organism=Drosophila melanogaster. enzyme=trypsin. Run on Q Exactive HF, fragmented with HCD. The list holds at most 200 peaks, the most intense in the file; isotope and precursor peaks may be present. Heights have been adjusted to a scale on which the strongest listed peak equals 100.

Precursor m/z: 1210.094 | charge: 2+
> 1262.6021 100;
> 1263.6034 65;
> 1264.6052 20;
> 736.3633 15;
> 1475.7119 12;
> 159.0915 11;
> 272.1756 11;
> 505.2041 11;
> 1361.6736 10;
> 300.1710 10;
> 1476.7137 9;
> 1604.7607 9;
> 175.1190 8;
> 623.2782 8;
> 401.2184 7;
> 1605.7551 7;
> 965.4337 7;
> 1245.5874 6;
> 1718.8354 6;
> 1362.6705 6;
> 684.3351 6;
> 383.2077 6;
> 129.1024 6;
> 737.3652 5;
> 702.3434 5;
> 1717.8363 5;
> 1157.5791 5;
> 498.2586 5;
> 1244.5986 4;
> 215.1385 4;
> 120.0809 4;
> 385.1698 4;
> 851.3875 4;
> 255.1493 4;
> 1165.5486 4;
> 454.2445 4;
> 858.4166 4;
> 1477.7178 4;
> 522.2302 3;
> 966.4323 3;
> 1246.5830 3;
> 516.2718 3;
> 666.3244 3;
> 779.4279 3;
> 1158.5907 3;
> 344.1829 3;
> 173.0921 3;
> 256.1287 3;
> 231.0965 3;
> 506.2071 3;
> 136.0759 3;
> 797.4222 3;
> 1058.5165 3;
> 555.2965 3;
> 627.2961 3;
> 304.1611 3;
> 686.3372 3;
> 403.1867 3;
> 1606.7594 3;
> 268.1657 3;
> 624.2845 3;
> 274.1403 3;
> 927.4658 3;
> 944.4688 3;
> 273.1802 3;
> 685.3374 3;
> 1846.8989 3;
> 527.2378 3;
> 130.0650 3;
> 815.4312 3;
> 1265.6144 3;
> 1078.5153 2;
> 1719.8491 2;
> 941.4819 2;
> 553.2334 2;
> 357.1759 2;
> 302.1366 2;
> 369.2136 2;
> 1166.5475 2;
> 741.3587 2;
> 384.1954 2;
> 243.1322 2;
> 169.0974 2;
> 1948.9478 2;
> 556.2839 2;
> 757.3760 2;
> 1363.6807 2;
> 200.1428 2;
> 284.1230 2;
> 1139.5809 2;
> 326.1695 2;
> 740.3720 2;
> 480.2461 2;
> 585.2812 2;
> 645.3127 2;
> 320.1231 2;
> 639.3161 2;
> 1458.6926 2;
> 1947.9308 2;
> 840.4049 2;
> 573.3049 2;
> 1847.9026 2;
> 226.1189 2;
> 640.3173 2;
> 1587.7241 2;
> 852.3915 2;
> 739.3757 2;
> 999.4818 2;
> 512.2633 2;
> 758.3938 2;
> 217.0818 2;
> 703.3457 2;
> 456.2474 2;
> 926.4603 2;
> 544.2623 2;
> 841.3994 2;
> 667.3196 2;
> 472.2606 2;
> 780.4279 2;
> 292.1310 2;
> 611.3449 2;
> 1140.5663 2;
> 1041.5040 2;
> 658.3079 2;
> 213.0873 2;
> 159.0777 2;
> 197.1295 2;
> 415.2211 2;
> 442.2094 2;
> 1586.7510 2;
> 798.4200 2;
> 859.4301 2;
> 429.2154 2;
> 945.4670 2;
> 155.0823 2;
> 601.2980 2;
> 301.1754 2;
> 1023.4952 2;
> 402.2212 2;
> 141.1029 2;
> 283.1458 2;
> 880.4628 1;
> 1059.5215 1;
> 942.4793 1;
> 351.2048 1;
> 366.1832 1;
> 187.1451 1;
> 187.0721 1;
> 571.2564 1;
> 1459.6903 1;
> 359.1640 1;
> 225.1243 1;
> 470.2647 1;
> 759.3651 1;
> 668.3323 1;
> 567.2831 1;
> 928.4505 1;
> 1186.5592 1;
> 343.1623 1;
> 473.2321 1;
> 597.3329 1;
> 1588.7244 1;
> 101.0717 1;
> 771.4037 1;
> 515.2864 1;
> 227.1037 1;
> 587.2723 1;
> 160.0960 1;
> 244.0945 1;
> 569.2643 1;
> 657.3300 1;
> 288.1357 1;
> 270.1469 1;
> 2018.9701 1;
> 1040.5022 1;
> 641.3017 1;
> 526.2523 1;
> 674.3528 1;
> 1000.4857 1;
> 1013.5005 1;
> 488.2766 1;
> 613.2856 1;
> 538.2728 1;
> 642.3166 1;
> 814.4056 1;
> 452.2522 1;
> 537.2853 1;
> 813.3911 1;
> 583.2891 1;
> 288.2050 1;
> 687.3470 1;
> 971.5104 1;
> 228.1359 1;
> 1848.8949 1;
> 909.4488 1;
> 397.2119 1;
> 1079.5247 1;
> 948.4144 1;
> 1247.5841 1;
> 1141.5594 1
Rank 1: WLTATELENVPSLNDITW[Dioxidation]ER
Probability: 90%
Mods: dioxidation on W18 | Molecular formula: C107H163N27O37 | Calculated monoisotopic mass: 2418.1703 Da | Bond coverage: 18 of 19 | Order taken from the database: W1-L2
Matched peaks:
internal TA-H2O 155.0823
imm. W 159.0915
imm. W iso1 160.0960
internal TA 173.0921
y(1) 175.1190
internal LT-CO 187.1451
internal VP 197.1295
internal TE-H2O 213.0873
internal LT 215.1385
internal EL-H2O 225.1243
internal LN 228.1359
internal TE 231.0965
internal EL 243.1322
internal EN 244.0945
internal TAT-H2O 256.1287
a(2) 272.1756
a(2) iso1 273.1802
internal TAT 274.1403
internal ATE-H2O 284.1230
internal TW[Dioxidation]-CO 292.1310
b(2) 300.1710
b(2) iso1 301.1754
internal ATE 302.1366
y(2) 304.1611
internal TW[Dioxidation] 320.1231
internal TEL-H2O 326.1695
internal ENV 343.1623
internal TEL 344.1829
internal LEN 357.1759
b(3)-H2O 383.2077
b(3) 401.2184
b(3) iso1 402.2212
internal ATEL 415.2211
b(4)-H2O 454.2445
internal LENV 456.2474
b(4) 472.2606
y(3)-NH3 505.2041
y(3)-NH3 iso1 506.2071
y(3) 522.2302
b(5)-H2O 555.2965
b(5) 573.3049
y(4) 623.2782
y(4) iso1 624.2845
a(6) 674.3528
b(6)-H2O 684.3351
b(6)-H2O iso1 685.3374
b(6) 702.3434
b(6) iso1 703.3457
y(5) 736.3633
y(5) iso1 737.3652
b(7)-H2O 797.4222
b(7)-H2O iso1 798.4200
b(7) 815.4312
y(6) 851.3875
y(6) iso1 852.3915
b(8)-H2O 926.4603
b(8) 944.4688
b(8) iso1 945.4670
y(7)-NH3 948.4144
y(7) 965.4337
y(7) iso1 966.4323
b(9)-H2O 1040.5022
b(9) 1058.5165
b(9) iso1 1059.5215
y(8) 1078.5153
y(8) iso1 1079.5247
b(10)-H2O 1139.5809
b(10)-NH3 1140.5663
b(10) 1157.5791
b(10) iso1 1158.5907
y(9) 1165.5486
y(9) iso1 1166.5475
y(10)-H2O 1244.5986
y(10) 1262.6021
y(10) iso1 1263.6034
y(10) iso2 1264.6052
y(10) iso3 1265.6144
y(11) 1361.6736
y(11) iso1 1362.6705
y(11) iso2 1363.6807
y(12)-NH3 1458.6926
y(12)-NH3 iso1 1459.6903
y(12) 1475.7119
y(12) iso1 1476.7137
y(12) iso2 1477.7178
y(13)-H2O 1586.7510
y(13)-NH3 1587.7241
y(13)-NH3 iso1 1588.7244
y(13) 1604.7607
y(13) iso1 1605.7551
y(13) iso2 1606.7594
y(14) 1717.8363
y(14) iso1 1718.8354
y(14) iso2 1719.8491
y(16) 1947.9308
y(16) iso1 1948.9478
y(17) 2018.9701